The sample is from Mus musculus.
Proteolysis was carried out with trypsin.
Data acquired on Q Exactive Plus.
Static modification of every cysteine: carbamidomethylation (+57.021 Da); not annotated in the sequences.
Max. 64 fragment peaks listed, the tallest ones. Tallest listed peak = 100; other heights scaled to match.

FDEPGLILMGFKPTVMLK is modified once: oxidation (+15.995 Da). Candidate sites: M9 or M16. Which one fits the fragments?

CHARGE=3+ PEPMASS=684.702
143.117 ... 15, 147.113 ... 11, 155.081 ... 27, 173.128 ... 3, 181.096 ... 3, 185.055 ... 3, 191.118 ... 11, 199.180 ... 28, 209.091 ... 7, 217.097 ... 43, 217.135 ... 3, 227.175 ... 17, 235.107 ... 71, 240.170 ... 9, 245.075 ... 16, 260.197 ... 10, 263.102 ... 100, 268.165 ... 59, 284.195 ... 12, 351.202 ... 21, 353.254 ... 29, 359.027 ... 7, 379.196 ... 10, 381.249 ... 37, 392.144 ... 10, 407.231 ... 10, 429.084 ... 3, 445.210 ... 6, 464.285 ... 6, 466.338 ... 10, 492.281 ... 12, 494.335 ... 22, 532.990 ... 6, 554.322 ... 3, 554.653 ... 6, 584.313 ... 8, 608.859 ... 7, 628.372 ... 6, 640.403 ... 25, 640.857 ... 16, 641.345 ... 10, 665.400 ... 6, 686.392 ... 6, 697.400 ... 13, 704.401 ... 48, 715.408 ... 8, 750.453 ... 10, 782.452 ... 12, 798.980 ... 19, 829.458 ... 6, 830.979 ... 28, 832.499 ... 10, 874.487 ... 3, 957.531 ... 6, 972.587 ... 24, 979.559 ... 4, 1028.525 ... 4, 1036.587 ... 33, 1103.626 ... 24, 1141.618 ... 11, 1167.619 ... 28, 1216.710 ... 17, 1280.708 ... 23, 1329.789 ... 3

M16 bears the modification, and the peptide is FDEPGLILMGFKPTVM(ox)LK. Modification at M16 explains y_3 at 407.231, y_6 at 704.401 and y_9 at 1036.587; modification at M9 does not.

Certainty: 0.99
Ions assigned:
| m/z | ion |
|---|---|
| 147.11 | y_1 |
| 260.20 | y_2 |
| 407.23 | y_3 |
| 704.40 | y_6 |
| 832.50 | y_7 |
| 979.56 | y_8 |
| 1036.59 | y_9 |
| 1167.62 | y_10 |
| 584.31 | y_10^2 |
| 1280.71 | y_11 |
| 640.86 | y_11^2 |
| 697.40 | y_12^2 |
| 782.45 | y_14^2 |
| 830.98 | y_15^2 |
| 554.32 | y_15^3 |
| 263.10 | b_2 |
| 392.14 | b_3 |
| 640.40 | y_6-64 |
| 686.39 | y_6-18 |
| 972.59 | y_9-64 |
| 1103.63 | y_10-64 |
| 1216.71 | y_11-64 |
| 608.86 | y_11-64^2 |
| 1329.79 | y_12-64 |
| 665.40 | y_12-64^2 |
| 750.45 | y_14-64^2 |
| 798.98 | y_15-64^2 |
| 235.11 | a_2 |
| 155.08 | int(PG) |
| 199.18 | int(LI-28) |
| 227.18 | int(LI) |
| 245.08 | int(DE) |
| 268.17 | int(PGL) |
| 284.20 | int(GLI) |
| 381.25 | int(PGLI) |
| 445.21 | int(PTVM(ox)) |
| 494.34 | int(PGLIL) |
| 554.65 | y_15^3 M+1 |